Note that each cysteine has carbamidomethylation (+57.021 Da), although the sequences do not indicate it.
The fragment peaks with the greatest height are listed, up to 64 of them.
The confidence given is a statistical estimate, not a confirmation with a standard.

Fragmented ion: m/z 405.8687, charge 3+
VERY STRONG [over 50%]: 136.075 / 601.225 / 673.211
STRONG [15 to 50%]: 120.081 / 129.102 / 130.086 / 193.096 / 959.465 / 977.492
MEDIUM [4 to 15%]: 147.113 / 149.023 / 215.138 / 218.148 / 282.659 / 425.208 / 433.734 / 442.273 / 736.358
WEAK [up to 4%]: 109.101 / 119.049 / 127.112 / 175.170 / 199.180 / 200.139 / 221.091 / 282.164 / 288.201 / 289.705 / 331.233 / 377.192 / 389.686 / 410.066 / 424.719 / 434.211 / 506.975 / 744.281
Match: GYELGDVLLAK + a calcium ion in place of two protons (+37.947 Da) (site open) [good]
Explained peaks: y(1) at 147.11; y(2) at 218.15; y(3) at 331.23; y(7)++ at 377.19; y(8)++ at 433.73; b(2) at 221.09; b(6) at 673.21; y(1)-H2O at 129.10; y(1)-NH3 at 130.09; y(2)-H2O at 200.14; y(7)-NH3 at 736.36; y(9)-H2O at 977.49; a(2) at 193.10; Y immonium at 136.08

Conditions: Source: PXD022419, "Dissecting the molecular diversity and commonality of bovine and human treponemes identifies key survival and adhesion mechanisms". Recorded for this sample: material: cell pellet. Digestion protease: trypsin. For these measurements the instrument was Q Exactive.